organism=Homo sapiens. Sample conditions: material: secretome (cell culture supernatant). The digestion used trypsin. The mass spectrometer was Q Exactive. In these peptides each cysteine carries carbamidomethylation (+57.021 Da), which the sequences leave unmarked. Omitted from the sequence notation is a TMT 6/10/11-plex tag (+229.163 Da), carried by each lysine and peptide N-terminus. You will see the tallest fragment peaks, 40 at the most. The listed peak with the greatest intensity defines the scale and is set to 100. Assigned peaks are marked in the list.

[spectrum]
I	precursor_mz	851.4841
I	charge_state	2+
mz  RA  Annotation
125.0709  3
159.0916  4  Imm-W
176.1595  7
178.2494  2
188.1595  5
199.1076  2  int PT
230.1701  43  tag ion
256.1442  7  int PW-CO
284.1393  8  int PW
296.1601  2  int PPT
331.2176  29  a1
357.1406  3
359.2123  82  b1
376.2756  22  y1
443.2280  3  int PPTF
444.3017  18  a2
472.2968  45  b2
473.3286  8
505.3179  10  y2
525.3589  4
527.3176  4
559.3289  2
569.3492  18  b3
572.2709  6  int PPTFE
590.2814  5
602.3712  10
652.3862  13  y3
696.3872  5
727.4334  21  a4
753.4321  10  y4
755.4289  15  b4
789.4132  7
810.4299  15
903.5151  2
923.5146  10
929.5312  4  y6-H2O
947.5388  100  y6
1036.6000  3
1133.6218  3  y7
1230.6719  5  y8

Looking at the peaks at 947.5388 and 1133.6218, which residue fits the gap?
They sit 186.0830 apart, and that matches tryptophan (W) (residue mass 186.0793).

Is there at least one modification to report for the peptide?
No reportable modification.

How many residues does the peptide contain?
10 residues in total.

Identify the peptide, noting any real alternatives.
ELPWPPTFEK, probability 99%

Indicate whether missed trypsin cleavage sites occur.
Missed cleavages: none.

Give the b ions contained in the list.
b1, b2, b3 and b4.